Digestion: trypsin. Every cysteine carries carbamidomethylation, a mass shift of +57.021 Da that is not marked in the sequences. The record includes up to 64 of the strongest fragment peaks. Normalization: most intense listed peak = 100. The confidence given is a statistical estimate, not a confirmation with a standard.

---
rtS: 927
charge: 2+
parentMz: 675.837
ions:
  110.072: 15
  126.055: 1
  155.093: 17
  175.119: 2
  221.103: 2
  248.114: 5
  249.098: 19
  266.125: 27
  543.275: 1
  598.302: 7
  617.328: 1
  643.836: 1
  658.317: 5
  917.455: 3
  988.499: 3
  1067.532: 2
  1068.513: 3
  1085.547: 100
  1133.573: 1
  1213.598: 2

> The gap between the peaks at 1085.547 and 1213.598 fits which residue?
The gap equals 128.051 and corresponds to glutamine (Q), which has a residue mass of 128.059.

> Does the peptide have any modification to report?
No modification to report.

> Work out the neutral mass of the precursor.
The value is 1349.659 Da, the product of (m/z − 1.00728) and 2.

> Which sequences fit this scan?
HQPAGGWQNSIR [very high]

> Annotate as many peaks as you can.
{"immonium H": 110.072, "y1": 175.119, "b2-H2O": 248.114, "b2-NH3": 249.098, "b2": 266.125, "y10++": 543.275, "y11-H2O++": 598.302, "y5": 617.328, "y8": 917.455, "y9": 988.499, "y10-H2O": 1067.532, "y10-NH3": 1068.513, "y10": 1085.547, "y11": 1213.598}